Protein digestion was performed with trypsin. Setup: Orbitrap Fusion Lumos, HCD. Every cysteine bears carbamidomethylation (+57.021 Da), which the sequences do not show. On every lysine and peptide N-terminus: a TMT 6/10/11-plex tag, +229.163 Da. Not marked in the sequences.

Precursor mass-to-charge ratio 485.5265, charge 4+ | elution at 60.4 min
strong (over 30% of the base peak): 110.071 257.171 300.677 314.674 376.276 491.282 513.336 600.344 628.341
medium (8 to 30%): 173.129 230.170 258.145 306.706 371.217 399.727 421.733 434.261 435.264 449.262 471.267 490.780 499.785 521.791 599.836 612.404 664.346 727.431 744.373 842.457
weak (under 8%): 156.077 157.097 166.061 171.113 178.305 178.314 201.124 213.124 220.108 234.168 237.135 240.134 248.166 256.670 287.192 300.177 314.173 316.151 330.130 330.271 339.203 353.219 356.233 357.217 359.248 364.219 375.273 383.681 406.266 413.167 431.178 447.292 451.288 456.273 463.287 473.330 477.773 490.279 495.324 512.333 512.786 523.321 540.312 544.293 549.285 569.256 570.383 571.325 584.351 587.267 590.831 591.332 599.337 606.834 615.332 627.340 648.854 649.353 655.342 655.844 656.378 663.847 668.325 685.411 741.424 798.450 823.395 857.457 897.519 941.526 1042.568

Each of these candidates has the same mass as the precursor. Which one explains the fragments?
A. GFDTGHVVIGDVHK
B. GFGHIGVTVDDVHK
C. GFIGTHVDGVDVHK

Answer: B

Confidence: high, 99%
Assigned peaks: immonium H = 110.071 | GV internal = 157.097 | IG internal = 171.113 | VT-CO internal = 173.129 | VT internal = 201.124 | whole tag = 230.170 | VH internal = 237.135 | GVT-H2O internal = 240.134 | y2^2+ = 257.171 | GVT internal = 258.145 | b1 = 287.192 | y3^2+ = 306.706 | b4^2+ = 314.674 | TVD internal = 316.151 | VDD internal = 330.130 | y1-NH3 = 359.248 | y4^2+ = 364.219 | b5^2+ = 371.217 | y1 = 376.276 | b6^2+ = 399.727 | a2 = 406.266 | y5^2+ = 421.733 | TVDD internal = 431.178 | b2 = 434.261 | b7^2+ = 449.262 | a3 = 463.287 | y6^2+ = 471.267 | b8-H2O^2+ = 490.780 | b3 = 491.282 | y2-H2O = 495.324 | b8^2+ = 499.785 | y7-H2O^2+ = 512.786 | y2 = 513.336 | y7^2+ = 521.791 | b9-H2O^2+ = 540.312 | y8^2+ = 571.325 | y9-H2O^2+ = 590.831 | y9-H2O^2+ 13C = 591.332 | y9^2+ = 599.836 | a4 = 600.344 | b10^2+ = 606.834 | y3 = 612.404 | b4 = 628.341 | b11-H2O^2+ = 655.342 | b11-H2O^2+ 13C = 655.844 | y10^2+ = 656.378 | b11^2+ = 664.346 | y4 = 727.431 | b5 = 741.424 | b6 = 798.450 | y5 = 842.457 | b7 = 897.519 | y6 = 941.526 | y7 = 1042.568